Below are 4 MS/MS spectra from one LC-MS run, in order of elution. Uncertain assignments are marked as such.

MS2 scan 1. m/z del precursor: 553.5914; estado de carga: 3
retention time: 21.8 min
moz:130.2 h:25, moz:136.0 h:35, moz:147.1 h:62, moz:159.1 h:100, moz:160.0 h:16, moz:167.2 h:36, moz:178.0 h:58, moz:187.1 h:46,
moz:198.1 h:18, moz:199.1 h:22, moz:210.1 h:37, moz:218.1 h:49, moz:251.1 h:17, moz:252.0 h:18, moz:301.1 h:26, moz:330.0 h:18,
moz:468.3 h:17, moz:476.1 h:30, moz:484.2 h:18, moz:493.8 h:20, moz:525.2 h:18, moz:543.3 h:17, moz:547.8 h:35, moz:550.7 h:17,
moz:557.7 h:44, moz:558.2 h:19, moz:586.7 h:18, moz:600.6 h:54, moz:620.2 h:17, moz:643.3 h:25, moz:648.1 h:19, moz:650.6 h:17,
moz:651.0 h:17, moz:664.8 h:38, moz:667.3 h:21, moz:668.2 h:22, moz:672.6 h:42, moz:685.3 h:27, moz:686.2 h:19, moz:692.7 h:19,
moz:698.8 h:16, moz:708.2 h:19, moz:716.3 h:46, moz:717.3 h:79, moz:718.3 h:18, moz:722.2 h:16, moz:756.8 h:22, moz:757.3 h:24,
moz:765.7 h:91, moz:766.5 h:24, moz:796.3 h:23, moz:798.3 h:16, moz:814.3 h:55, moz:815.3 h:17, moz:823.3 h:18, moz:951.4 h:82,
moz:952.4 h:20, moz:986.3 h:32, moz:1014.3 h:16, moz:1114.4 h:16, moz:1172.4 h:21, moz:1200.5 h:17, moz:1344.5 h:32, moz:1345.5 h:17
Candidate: KSVDDYHEC[Carbamidomethyl]H[Carbamidomethyl]LAK - moderate
Identified fragments:
moz:130.2 h:25 label:?, moz:136.0 h:35 label:immonium Y, moz:147.1 h:62 label:y1+, moz:159.1 h:100 label:?, moz:160.0 h:16 label:?, moz:167.2 h:36 label:?, moz:178.0 h:58 label:?, moz:187.1 h:46 label:?,
moz:198.1 h:18 label:b2-H2O+, moz:199.1 h:22 label:b2-NH3+, moz:210.1 h:37 label:?, moz:218.1 h:49 label:y2+, moz:251.1 h:17 label:?, moz:252.0 h:18 label:?, moz:301.1 h:26 label:?, moz:330.0 h:18 label:?,
moz:468.3 h:17 label:?, moz:476.1 h:30 label:y7++ or y11-H2O+++, moz:484.2 h:18 label:?, moz:493.8 h:20 label:?, moz:525.2 h:18 label:y4+, moz:543.3 h:17 label:?, moz:547.8 h:35 label:prec-H2O+++, moz:550.7 h:17 label:?,
moz:557.7 h:44 label:y8++, moz:558.2 h:19 label:?, moz:586.7 h:18 label:?, moz:600.6 h:54 label:?, moz:620.2 h:17 label:?, moz:643.3 h:25 label:?, moz:648.1 h:19 label:?, moz:650.6 h:17 label:?,
moz:651.0 h:17 label:?, moz:664.8 h:38 label:b10++, moz:667.3 h:21 label:y5-H2O+, moz:668.2 h:22 label:y5-NH3+, moz:672.6 h:42 label:y10++, moz:685.3 h:27 label:y5+, moz:686.2 h:19 label:?, moz:692.7 h:19 label:?,
moz:698.8 h:16 label:?, moz:708.2 h:19 label:b6+, moz:716.3 h:46 label:?, moz:717.3 h:79 label:?, moz:718.3 h:18 label:?, moz:722.2 h:16 label:y11++, moz:756.8 h:22 label:b12++ or y12-H2O++, moz:757.3 h:24 label:?,
moz:765.7 h:91 label:y12++, moz:766.5 h:24 label:?, moz:796.3 h:23 label:y6-H2O+, moz:798.3 h:16 label:?, moz:814.3 h:55 label:y6+, moz:815.3 h:17 label:y6+ M+1, moz:823.3 h:18 label:?, moz:951.4 h:82 label:y7+,
moz:952.4 h:20 label:y7+ M+1, moz:986.3 h:32 label:?, moz:1014.3 h:16 label:?, moz:1114.4 h:16 label:y8+, moz:1172.4 h:21 label:?, moz:1200.5 h:17 label:?, moz:1344.5 h:32 label:y10+, moz:1345.5 h:17 label:y10+ M+1

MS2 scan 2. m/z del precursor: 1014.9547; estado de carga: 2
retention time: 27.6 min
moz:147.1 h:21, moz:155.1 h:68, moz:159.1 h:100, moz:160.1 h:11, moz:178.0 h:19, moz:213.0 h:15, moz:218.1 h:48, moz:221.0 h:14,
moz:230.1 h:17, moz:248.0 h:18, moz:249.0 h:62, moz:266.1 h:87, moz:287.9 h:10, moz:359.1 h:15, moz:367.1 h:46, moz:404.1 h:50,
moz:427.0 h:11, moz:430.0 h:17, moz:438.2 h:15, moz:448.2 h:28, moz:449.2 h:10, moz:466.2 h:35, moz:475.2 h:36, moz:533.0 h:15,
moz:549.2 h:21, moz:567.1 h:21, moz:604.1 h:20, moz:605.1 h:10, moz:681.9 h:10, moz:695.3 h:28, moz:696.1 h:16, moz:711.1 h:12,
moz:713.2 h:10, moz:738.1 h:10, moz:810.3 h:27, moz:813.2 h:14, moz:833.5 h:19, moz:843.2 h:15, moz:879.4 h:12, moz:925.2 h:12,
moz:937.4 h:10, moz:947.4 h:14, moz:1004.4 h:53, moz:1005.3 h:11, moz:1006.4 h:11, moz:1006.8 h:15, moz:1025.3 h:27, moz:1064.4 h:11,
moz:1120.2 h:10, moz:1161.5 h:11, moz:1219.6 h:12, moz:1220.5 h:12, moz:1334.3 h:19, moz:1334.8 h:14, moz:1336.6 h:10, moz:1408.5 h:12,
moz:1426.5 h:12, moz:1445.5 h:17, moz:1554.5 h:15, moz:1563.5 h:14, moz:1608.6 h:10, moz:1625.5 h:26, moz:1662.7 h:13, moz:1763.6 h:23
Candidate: HQTVTQNTN[Deamidated]GNNDEAWAK - low; HQTVTQN[Deamidated]TNGNNDEAWAK - low
The doubt is over which residue is modified.
Identified fragments (top candidate):
moz:147.1 h:21 label:y1+, moz:155.1 h:68 label:?, moz:159.1 h:100 label:immonium W, moz:160.1 h:11 label:?, moz:178.0 h:19 label:?, moz:213.0 h:15 label:?, moz:218.1 h:48 label:y2+, moz:221.0 h:14 label:?,
moz:230.1 h:17 label:?, moz:248.0 h:18 label:b2-H2O+, moz:249.0 h:62 label:b2-NH3+, moz:266.1 h:87 label:b2+, moz:287.9 h:10 label:?, moz:359.1 h:15 label:?, moz:367.1 h:46 label:b3+, moz:404.1 h:50 label:y3+,
moz:427.0 h:11 label:?, moz:430.0 h:17 label:?, moz:438.2 h:15 label:a4+, moz:448.2 h:28 label:b4-H2O+, moz:449.2 h:10 label:?, moz:466.2 h:35 label:b4+, moz:475.2 h:36 label:y4+, moz:533.0 h:15 label:?,
moz:549.2 h:21 label:b5-H2O+, moz:567.1 h:21 label:b5+, moz:604.1 h:20 label:y5+, moz:605.1 h:10 label:y5+ M+1, moz:681.9 h:10 label:?, moz:695.3 h:28 label:b6+, moz:696.1 h:16 label:b6+ M+1, moz:711.1 h:12 label:?,
moz:713.2 h:10 label:b13++, moz:738.1 h:10 label:?, moz:810.3 h:27 label:?, moz:813.2 h:14 label:b15++, moz:833.5 h:19 label:y7+, moz:843.2 h:15 label:?, moz:879.4 h:12 label:?, moz:925.2 h:12 label:?,
moz:937.4 h:10 label:?, moz:947.4 h:14 label:y8+, moz:1004.4 h:53 label:y9+, moz:1005.3 h:11 label:y9+ M+1, moz:1006.4 h:11 label:?, moz:1006.8 h:15 label:?, moz:1025.3 h:27 label:b9+, moz:1064.4 h:11 label:b10-H2O+,
moz:1120.2 h:10 label:?, moz:1161.5 h:11 label:?, moz:1219.6 h:12 label:?, moz:1220.5 h:12 label:?, moz:1334.3 h:19 label:y12+, moz:1334.8 h:14 label:?, moz:1336.6 h:10 label:?, moz:1408.5 h:12 label:b13-NH3+,
moz:1426.5 h:12 label:?, moz:1445.5 h:17 label:y13-NH3+, moz:1554.5 h:15 label:b14+, moz:1563.5 h:14 label:y14+, moz:1608.6 h:10 label:b15-NH3+, moz:1625.5 h:26 label:b15+, moz:1662.7 h:13 label:y15+, moz:1763.6 h:23 label:y16+

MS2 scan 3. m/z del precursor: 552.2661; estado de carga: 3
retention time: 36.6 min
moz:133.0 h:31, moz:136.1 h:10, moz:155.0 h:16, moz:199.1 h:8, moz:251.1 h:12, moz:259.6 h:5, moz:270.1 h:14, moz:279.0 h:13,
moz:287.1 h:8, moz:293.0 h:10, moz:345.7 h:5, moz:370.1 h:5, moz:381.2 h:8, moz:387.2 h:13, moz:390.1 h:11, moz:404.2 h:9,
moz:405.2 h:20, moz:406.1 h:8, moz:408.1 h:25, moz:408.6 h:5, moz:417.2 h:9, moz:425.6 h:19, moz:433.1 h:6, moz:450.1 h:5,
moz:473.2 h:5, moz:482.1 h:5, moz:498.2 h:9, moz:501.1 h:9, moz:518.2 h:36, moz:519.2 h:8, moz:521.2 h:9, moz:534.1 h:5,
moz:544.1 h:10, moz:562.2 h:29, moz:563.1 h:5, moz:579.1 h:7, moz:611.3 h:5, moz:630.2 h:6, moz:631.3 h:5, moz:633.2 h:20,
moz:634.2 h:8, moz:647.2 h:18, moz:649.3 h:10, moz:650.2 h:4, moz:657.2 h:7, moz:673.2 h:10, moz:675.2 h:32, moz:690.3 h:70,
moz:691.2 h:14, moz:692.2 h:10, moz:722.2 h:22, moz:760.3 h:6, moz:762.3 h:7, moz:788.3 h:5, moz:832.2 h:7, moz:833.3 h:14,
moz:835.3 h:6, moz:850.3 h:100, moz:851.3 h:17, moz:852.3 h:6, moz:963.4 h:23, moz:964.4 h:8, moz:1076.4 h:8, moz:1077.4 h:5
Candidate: [Carbamyl]-KDYELLC[Carbamidomethyl]GDNTRK - high
Identified fragments:
moz:133.0 h:31 label:?, moz:136.1 h:10 label:immonium Y, moz:155.0 h:16 label:?, moz:199.1 h:8 label:?, moz:251.1 h:12 label:?, moz:259.6 h:5 label:y4++, moz:270.1 h:14 label:b2-NH3+, moz:279.0 h:13 label:?,
moz:287.1 h:8 label:b2+, moz:293.0 h:10 label:?, moz:345.7 h:5 label:y6++, moz:370.1 h:5 label:?, moz:381.2 h:8 label:?, moz:387.2 h:13 label:y3-NH3+, moz:390.1 h:11 label:?, moz:404.2 h:9 label:y3+,
moz:405.2 h:20 label:?, moz:406.1 h:8 label:?, moz:408.1 h:25 label:?, moz:408.6 h:5 label:?, moz:417.2 h:9 label:?, moz:425.6 h:19 label:y7++, moz:433.1 h:6 label:b3-NH3+, moz:450.1 h:5 label:b3+,
moz:473.2 h:5 label:y8-H2O++, moz:482.1 h:5 label:y8++, moz:498.2 h:9 label:?, moz:501.1 h:9 label:y4-NH3+, moz:518.2 h:36 label:y4+, moz:519.2 h:8 label:y4+ M+1, moz:521.2 h:9 label:?, moz:534.1 h:5 label:?,
moz:544.1 h:10 label:?, moz:562.2 h:29 label:b4-NH3+, moz:563.1 h:5 label:b4-NH3+ M+1, moz:579.1 h:7 label:b4+, moz:611.3 h:5 label:?, moz:630.2 h:6 label:?, moz:631.3 h:5 label:?, moz:633.2 h:20 label:y5+,
moz:634.2 h:8 label:y5+ M+1, moz:647.2 h:18 label:?, moz:649.3 h:10 label:?, moz:650.2 h:4 label:?, moz:657.2 h:7 label:?, moz:673.2 h:10 label:y6-NH3+, moz:675.2 h:32 label:b5-NH3+, moz:690.3 h:70 label:y6+,
moz:691.2 h:14 label:y6+ M+1, moz:692.2 h:10 label:?, moz:722.2 h:22 label:?, moz:760.3 h:6 label:?, moz:762.3 h:7 label:?, moz:788.3 h:5 label:b6-NH3+, moz:832.2 h:7 label:y7-H2O+, moz:833.3 h:14 label:y7-NH3+,
moz:835.3 h:6 label:?, moz:850.3 h:100 label:y7+, moz:851.3 h:17 label:y7+ M+1, moz:852.3 h:6 label:?, moz:963.4 h:23 label:y8+, moz:964.4 h:8 label:y8+ M+1, moz:1076.4 h:8 label:y9+, moz:1077.4 h:5 label:y9+ M+1

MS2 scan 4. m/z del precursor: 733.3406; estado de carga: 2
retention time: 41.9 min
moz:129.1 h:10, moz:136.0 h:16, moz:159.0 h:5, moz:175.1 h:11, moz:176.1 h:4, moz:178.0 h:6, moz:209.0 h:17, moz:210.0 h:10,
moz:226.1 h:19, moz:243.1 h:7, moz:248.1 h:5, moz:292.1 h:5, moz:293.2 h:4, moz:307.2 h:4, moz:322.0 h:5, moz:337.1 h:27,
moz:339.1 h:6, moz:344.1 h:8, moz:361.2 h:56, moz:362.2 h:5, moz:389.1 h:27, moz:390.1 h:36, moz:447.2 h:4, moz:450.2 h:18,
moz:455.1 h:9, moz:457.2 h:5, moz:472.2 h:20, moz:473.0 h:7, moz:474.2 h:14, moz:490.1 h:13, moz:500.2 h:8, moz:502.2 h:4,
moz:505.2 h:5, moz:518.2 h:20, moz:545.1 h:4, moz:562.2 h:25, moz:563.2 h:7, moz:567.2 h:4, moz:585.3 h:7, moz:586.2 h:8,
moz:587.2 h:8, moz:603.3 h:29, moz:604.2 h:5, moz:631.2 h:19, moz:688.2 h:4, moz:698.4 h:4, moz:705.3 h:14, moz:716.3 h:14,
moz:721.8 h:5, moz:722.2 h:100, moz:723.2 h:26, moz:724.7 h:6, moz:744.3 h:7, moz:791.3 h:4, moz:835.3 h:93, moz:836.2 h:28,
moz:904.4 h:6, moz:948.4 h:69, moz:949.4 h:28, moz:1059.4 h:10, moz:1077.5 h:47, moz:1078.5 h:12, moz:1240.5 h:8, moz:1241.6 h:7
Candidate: KD[Dehydrated]YELLC[Carbamidomethyl]GDNTR - moderate
Identified fragments:
moz:129.1 h:10 label:?, moz:136.0 h:16 label:immonium Y, moz:159.0 h:5 label:?, moz:175.1 h:11 label:y1+, moz:176.1 h:4 label:?, moz:178.0 h:6 label:?, moz:209.0 h:17 label:b2-NH3+, moz:210.0 h:10 label:?,
moz:226.1 h:19 label:b2+, moz:243.1 h:7 label:?, moz:248.1 h:5 label:?, moz:292.1 h:5 label:?, moz:293.2 h:4 label:?, moz:307.2 h:4 label:?, moz:322.0 h:5 label:?, moz:337.1 h:27 label:?,
moz:339.1 h:6 label:?, moz:344.1 h:8 label:?, moz:361.2 h:56 label:a3+, moz:362.2 h:5 label:?, moz:389.1 h:27 label:b3+, moz:390.1 h:36 label:y3+, moz:447.2 h:4 label:?, moz:450.2 h:18 label:?,
moz:455.1 h:9 label:?, moz:457.2 h:5 label:?, moz:472.2 h:20 label:?, moz:473.0 h:7 label:?, moz:474.2 h:14 label:?, moz:490.1 h:13 label:a4+, moz:500.2 h:8 label:b4-H2O+, moz:502.2 h:4 label:?,
moz:505.2 h:5 label:y4+, moz:518.2 h:20 label:b4+, moz:545.1 h:4 label:y5-NH3+, moz:562.2 h:25 label:y5+, moz:563.2 h:7 label:y5+ M+1, moz:567.2 h:4 label:?, moz:585.3 h:7 label:?, moz:586.2 h:8 label:?,
moz:587.2 h:8 label:?, moz:603.3 h:29 label:a5+, moz:604.2 h:5 label:?, moz:631.2 h:19 label:b5+, moz:688.2 h:4 label:?, moz:698.4 h:4 label:?, moz:705.3 h:14 label:y6-NH3+, moz:716.3 h:14 label:a6+,
moz:721.8 h:5 label:?, moz:722.2 h:100 label:y6+, moz:723.2 h:26 label:y6+ M+1, moz:724.7 h:6 label:?, moz:744.3 h:7 label:b6+, moz:791.3 h:4 label:?, moz:835.3 h:93 label:y7+, moz:836.2 h:28 label:y7+ M+1,
moz:904.4 h:6 label:b7+, moz:948.4 h:69 label:y8+, moz:949.4 h:28 label:y8+ M+1, moz:1059.4 h:10 label:b9-NH3+ or y9-H2O+, moz:1077.5 h:47 label:y9+, moz:1078.5 h:12 label:y9+ M+1, moz:1240.5 h:8 label:y10+, moz:1241.6 h:7 label:y10+ M+1

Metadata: Proteolysis was carried out with trypsin. How were the ions fragmented? By HCD. MS2 resolution: low (0.5 m/z tolerance).